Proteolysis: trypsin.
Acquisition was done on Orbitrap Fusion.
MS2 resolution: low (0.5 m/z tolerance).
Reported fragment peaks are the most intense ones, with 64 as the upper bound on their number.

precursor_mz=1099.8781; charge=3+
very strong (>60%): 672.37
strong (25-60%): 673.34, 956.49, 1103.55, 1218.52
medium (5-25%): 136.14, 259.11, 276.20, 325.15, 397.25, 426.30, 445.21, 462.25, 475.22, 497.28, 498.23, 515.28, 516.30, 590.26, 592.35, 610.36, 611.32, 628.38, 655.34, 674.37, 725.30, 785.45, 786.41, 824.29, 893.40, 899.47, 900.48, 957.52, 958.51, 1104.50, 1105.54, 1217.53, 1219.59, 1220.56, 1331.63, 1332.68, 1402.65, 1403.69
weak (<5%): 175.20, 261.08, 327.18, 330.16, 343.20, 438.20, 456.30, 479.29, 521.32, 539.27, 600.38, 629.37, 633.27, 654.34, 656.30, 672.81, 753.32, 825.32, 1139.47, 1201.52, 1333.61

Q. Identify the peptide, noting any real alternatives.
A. LGITATAPYVDDYASVEEALDFGNIPIGETR
Match confidence: 0.99

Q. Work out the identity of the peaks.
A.
175.20  y1
276.20  y2
462.25  y4
672.37  y6
785.45  y7
899.47  y8
956.49  y9
1103.55  y10
1218.52  y11
1331.63  y12
1402.65  y13
456.30  b5
628.38  b7
725.30  b8
1217.53  b12
259.11  y2-NH3
445.21  y4-NH3
654.34  y6-H2O
655.34  y6-NH3
1201.52  y11-NH3
438.20  b5-H2O
539.27  b6-H2O
610.36  b7-H2O
600.38  a7
136.14  Y immonium
611.32  b7-H2O 13C
629.37  b7 13C
656.30  y6-NH3 13C
786.41  y7 13C
900.48  y8 13C
957.52  y9 13C
1104.50  y10 13C
1219.59  y11 13C
1332.68  y12 13C
1403.69  y13 13C